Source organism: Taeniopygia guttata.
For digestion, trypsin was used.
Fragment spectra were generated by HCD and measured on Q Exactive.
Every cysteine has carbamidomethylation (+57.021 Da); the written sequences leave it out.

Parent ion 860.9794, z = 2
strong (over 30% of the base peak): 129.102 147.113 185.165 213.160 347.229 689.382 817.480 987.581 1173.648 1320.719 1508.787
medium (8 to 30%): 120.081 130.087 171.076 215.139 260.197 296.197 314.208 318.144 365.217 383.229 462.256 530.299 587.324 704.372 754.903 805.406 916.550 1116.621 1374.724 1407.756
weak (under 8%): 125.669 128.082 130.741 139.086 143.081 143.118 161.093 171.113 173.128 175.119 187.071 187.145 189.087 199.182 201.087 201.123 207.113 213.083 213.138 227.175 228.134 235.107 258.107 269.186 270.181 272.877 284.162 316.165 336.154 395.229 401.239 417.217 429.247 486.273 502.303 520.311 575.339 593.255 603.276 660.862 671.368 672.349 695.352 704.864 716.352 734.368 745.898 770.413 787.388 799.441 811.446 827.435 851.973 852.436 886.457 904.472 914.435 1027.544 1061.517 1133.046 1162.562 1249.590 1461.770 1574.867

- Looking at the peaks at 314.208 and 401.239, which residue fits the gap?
  With a residue mass of 87.032, serine (S) matches the gap of 87.031.

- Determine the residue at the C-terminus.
  It is lysine (K).

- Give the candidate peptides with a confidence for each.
  VLTSFGEAVKNLDSIK
Confidence in the match: firm, 99%

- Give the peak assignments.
  120.08  immonium F
129.10  y(1)-H2O
130.09  y(1)-NH3
143.12  int AV-CO
147.11  y(1)
161.09  int TS-CO
171.08  int TS-H2O
171.11  int AV
173.13  int SI-CO
185.17  a(2)
187.07  int GE
187.15  int LT-CO
189.09  int TS
201.09  int EA
201.12  int SI
207.11  int SF-CO
213.16  b(2)
215.14  int LT
228.13  int NL
235.11  int SF
258.11  int GEA
260.20  y(2)
296.20  b(3)-H2O
314.21  b(3)
318.14  int TSF-H2O
336.15  int TSF
347.23  y(3)
383.23  b(4)-H2O
401.24  b(4)
462.26  y(4)
530.30  b(5)-H2O
575.34  y(5)
587.32  y(11)^2
660.86  y(12)^2
671.37  y(6)-H2O
672.35  y(6)-NH3
689.38  y(6)
704.37  y(13)^2
716.35  b(7)-H2O
734.37  b(7)
745.90  y(14)-H2O^2
754.90  y(14)^2
787.39  b(8)-H2O
805.41  b(8)
811.45  y(15)^2
817.48  y(7)
851.97  precursor-H2O^2
886.46  b(9)-H2O
904.47  b(9)
916.55  y(8)
987.58  y(9)
1116.62  y(10)
1173.65  y(11)
1320.72  y(12)
1374.72  b(13)
1407.76  y(13)
1461.77  b(14)
1508.79  y(14)
1574.87  b(15)

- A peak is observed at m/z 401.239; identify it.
  mz=401.239; ion=b(4); description=the first 4 residues (VLTS), charge 1+

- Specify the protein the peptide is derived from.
  Hemoglobin subunit beta (LOC100222646, A0A674HT86), residues 227 to 242 (shared; other genes: 2).

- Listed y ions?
  y1, y2, y3, y4, y5, y6, y7, y8, y9, y10, y11, y12, y13, y14 and y15.